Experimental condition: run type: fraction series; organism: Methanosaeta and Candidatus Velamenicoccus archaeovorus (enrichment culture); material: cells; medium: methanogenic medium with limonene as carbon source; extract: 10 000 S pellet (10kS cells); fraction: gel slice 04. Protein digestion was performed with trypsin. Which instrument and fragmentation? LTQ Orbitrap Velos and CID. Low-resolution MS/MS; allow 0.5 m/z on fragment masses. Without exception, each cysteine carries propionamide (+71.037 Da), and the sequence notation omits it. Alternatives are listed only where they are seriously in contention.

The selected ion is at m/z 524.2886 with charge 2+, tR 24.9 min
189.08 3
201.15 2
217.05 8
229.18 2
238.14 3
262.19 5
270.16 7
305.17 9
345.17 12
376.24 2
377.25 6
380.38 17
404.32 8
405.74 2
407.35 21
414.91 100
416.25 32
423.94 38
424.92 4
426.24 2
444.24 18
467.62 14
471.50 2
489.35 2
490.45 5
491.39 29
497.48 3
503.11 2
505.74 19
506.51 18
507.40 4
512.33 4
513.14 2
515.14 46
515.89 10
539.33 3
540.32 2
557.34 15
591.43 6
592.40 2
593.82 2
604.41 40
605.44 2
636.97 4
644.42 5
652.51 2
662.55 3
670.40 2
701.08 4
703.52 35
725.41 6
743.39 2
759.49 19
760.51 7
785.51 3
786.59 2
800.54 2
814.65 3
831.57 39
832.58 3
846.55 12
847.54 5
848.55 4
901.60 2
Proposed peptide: SEQVLSVGTK - 99%
Formula: C44H78N12O17
Error: +1.8 ppm
Explained intensity: 49%
Cleavages seen: 8 of 9
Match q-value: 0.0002
Residues the ladder does not order: S1-E2
Identified fragments: 189.08 a2+; 217.05 b2+; 305.17 y3+; 345.17 b3+; 404.32 y4+; 407.35 y8-H2O++; 416.25 y8++ or a4+; 426.24 b4-H2O+; 444.24 b4+; 491.39 y5+; 515.14 precursor-H2O++; 539.33 b5-H2O+; 557.34 b5+; 604.41 y6+; 605.44 y6+ M+1; 644.42 b6+; 703.52 y7+; 725.41 b7-H2O+; 743.39 b7+; 800.54 b8+; 831.57 y8+; 832.58 y8+ M+1; 901.60 b9+